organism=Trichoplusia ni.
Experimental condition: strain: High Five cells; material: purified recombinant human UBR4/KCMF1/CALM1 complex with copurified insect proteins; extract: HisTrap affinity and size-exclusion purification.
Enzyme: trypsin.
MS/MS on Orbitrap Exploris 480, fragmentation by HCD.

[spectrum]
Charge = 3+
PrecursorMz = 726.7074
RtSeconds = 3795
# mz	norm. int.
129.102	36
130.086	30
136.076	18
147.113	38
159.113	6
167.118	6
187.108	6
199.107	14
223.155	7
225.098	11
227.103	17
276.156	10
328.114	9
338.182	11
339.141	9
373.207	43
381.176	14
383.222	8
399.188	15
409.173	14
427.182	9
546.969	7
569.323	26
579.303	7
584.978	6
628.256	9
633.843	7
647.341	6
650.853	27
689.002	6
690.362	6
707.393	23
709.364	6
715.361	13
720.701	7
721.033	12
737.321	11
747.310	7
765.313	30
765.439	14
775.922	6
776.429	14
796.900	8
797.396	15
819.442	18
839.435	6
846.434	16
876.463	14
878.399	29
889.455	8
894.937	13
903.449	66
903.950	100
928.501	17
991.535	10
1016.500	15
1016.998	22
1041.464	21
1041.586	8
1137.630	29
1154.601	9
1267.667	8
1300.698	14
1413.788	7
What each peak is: 147.113 [y1], 276.156 [y2], 373.207 [y3], 187.108 [y3++], 1137.630 [y10], 569.323 [y10++], 1300.698 [y11], 650.853 [y11++], 1413.788 [y12], 707.393 [y12++], 775.922 [y13++], 819.442 [y14++], 876.463 [y15++], 328.114 [b3], 427.182 [b4], 628.256 [b6], 765.313 [b7], 878.399 [b8], 1041.464 [b9], 796.900 [b14++], 846.434 [b15++], 903.449 [b16++], 1016.500 [b18++], 129.102 [y1-H2O], 130.086 [y1-NH3], 839.435 [y7-NH3], 409.173 [b4-H2O], 747.310 [b7-H2O], 894.937 [b16-NH3++], 399.188 [a4], 737.321 [a7], 720.701 [prec-H2O+++], 721.033 [prec-NH3+++], 199.107 [int PE-CO], 225.098 [int SH], 227.103 [int PE], 338.182 [int SHI], 339.141 [int NSH], 136.076 [immonium Y], 797.396 [b14++ 13C], 903.950 [b16++ 13C], 1016.998 [b18++ 13C]
Call: [Gln->pyro-Glu]-QESVNSHIYPAIRNVNPEK, 0.90
Modifications: cyclisation to pyroglutamate on the N-terminus
Chemical formula: C95H148N28O31
Protein: Uncharacterized protein LOC113496134 (LOC113496134, A0A7E5VRY9)
Protein's organism: Trichoplusia ni